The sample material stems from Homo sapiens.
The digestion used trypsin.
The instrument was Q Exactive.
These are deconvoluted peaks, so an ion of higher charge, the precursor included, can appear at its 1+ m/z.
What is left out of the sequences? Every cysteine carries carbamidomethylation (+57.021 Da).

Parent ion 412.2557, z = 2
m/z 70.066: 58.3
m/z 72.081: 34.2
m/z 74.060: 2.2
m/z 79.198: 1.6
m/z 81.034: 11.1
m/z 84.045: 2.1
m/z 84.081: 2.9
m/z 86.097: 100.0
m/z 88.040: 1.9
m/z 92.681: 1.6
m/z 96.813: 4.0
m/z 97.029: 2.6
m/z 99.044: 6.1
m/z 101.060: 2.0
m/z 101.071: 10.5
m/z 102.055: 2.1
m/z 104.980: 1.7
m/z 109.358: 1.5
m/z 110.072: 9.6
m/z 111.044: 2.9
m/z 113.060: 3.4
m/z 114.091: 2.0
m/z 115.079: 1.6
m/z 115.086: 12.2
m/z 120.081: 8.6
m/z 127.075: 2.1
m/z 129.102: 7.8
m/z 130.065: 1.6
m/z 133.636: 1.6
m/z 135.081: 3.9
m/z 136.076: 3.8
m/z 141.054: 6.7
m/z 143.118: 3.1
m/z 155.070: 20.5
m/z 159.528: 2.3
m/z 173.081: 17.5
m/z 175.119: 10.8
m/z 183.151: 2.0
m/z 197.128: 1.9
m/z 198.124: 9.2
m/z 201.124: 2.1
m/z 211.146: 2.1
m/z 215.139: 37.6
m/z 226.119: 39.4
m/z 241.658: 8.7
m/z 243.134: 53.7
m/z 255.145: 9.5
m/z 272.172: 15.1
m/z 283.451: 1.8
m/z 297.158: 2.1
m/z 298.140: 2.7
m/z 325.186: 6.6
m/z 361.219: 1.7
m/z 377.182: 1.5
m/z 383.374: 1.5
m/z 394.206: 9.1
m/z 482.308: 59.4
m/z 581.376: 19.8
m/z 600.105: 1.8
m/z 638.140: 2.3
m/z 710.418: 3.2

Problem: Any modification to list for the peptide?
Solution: No, none.

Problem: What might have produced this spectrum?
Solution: IEVPIPR
Reliability: 95%

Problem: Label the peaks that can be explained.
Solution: 175.119 y1 +R, 272.172 y2 +P, 482.308 y4 +PI, 241.658 y4++, 581.376 y5 +V, 710.418 y6 +E, 243.134 b2 +IE, 255.145 y2-NH3, 215.139 a2, 183.151 internal PI-CO, 197.128 internal VP, 211.146 internal PI, 70.066 P immonium, 72.081 V immonium, 84.045 E-H2O immonium, 86.097 L/I immonium, 102.055 E immonium

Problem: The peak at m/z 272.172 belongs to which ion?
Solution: Ion y2 is the peak at m/z 272.172: the last 2 residues (PR), charge 1+.

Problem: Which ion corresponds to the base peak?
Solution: It is L/I immonium at m/z 86.097: the immonium ion of leucine or isoleucine.

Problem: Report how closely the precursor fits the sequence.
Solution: The theoretical m/z is 412.2554, which gives an error of +0.6 ppm.

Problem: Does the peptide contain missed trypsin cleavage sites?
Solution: The peptide contains none.